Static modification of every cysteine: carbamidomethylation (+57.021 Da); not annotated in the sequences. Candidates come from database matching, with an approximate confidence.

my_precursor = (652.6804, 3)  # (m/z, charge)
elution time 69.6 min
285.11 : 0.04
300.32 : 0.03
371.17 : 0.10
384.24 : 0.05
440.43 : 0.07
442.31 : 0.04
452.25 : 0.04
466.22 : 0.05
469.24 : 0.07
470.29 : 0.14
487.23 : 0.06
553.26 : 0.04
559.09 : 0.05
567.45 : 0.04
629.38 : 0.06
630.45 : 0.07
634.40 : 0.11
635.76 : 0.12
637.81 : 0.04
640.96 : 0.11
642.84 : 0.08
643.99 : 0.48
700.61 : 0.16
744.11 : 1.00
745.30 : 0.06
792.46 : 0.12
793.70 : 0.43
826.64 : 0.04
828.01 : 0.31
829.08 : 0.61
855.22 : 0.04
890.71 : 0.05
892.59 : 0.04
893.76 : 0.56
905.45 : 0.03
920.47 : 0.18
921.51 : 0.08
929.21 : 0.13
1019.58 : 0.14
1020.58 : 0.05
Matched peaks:
643.99 → y(11)++
700.61 → y(12)++ +L
744.11 → y(13)++ +S
793.70 → y(14)++ +V
829.08 → y(15)++ +A
893.76 → y(16)++ +E
929.21 → y(17)++ +A
300.32 → b(3)+ +VAE
371.17 → b(4)+ +A
470.29 → b(5)+ +V
640.96 → b(13)-H2O++
442.31 → a(5)+
920.47 → y(17)-NH3++ or y(17)-H2O++
Best hit: VAEAVSLPASEEDKEILR
Estimated confidence: 90%
Intensity explained: 67%
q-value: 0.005
Protein match: Peptide deformylase (def, A0A7V9Z562)
Species: Thermaerobacillus caldiproteolyticus

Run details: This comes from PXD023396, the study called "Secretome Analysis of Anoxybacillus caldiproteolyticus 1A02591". Material from Thermaerobacillus caldiproteolyticus was analysed. Recorded for this sample: strain: 1A02591; material: culture supernatant (secretome); medium: casein medium (0.3% casein, 0.2% yeast extract, artificial seawater, pH 7.5); time: 12 h growth at 55°C; extract: TCA/acetone precipitated proteins, trypsin digest; genome: JAEILW000000000. Peptides were produced with trypsin as the protease. Which instrument and fragmentation? LTQ Orbitrap Elite and CID. Fragment m/z values are accurate only to about 0.5.